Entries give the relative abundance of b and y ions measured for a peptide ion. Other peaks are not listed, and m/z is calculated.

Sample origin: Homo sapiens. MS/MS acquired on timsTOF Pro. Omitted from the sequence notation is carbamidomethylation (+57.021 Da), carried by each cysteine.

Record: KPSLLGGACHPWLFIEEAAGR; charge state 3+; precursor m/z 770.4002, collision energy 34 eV
[374.2146,100%] "y4"; [442.7366,73%] "b9++"; [511.2660,39%] "b10++"; [539.3552,73%] "b5"; [596.3766,46%] "b6"; [632.2998,27%] "y6"; [644.8379,45%] "y11++"; [652.8320,68%] "b12++"; [745.3839,55%] "y7"; [885.9227,41%] "y16++";
[892.4523,27%] "y8"; [903.9716,77%] "b16++"; [942.4647,55%] "y17++"; [1021.5248,27%] "b10"; [1091.0491,42%] "y20++"

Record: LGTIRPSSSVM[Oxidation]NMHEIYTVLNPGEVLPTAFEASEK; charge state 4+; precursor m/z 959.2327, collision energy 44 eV
[434.2245,35%] "y4"; [490.2402,97%] "y9++"; [546.7822,36%] "y10++"; [563.2672,33%] "y5"; [710.3356,28%] "y6"; [737.8748,100%] "y14++"; [781.3727,13%] "y7"; [828.8953,46%] "b15++"; [882.4203,32%] "y8"; [885.4373,32%] "b16++";
[966.9689,35%] "b17++"; [979.4731,71%] "y9"; [998.5629,23%] "b10"; [1017.4928,10%] "b18++"; [1067.0270,47%] "b19++"; [1092.5571,37%] "y10"; [1123.5691,42%] "b20++"; [1180.5905,32%] "b21++"; [1191.6256,23%] "y11"; [1320.6682,33%] "y12";
[1371.6831,86%] "b25++"; [1474.7424,26%] "y14"; [1656.7832,9%] "b15"

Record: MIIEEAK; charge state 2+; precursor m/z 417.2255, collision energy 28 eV
[347.1925,62%] "y3"; [476.2351,49%] "y4"; [487.2585,42%] "b4"; [589.3192,100%] "y5"; [702.4033,46%] "y6"

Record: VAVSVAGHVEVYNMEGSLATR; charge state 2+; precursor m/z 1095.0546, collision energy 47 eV
[604.3413,100%] "y6"; [721.3992,49%] "b8"; [733.3839,85%] "y7"; [820.4676,8%] "b9"; [949.5101,8%] "b10"; [978.4673,98%] "y9"; [1369.6416,55%] "y12"

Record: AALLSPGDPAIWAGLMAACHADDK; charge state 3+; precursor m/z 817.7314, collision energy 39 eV
[256.1656,47%] "b3"; [369.2496,25%] "b4"; [377.1667,49%] "y3"; [456.2816,31%] "b5"; [553.3344,36%] "b6"; [585.2627,22%] "y5"; [630.2790,42%] "y12++"; [723.3187,46%] "y13++"; [745.2933,26%] "y6"; [816.3305,23%] "y7";
[863.9056,43%] "y16++"; [887.3676,58%] "y8"; [949.9298,34%] "y18++"; [998.4562,28%] "y19++"; [1018.4081,31%] "y9"; [1041.9722,100%] "y20++"; [1098.5143,17%] "y21++"; [1131.4922,21%] "y10"; [1188.5135,35%] "y11"; [1259.5507,21%] "y12";
[1320.6947,17%] "b14"; [1445.6300,20%] "y13"

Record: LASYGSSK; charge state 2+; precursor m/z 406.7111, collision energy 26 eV
[321.1768,86%] "y3"; [378.1983,80%] "y4"; [492.2453,90%] "b5"; [541.2617,66%] "y5"; [579.2773,90%] "b6"; [628.2937,100%] "y6"; [699.3308,84%] "y7"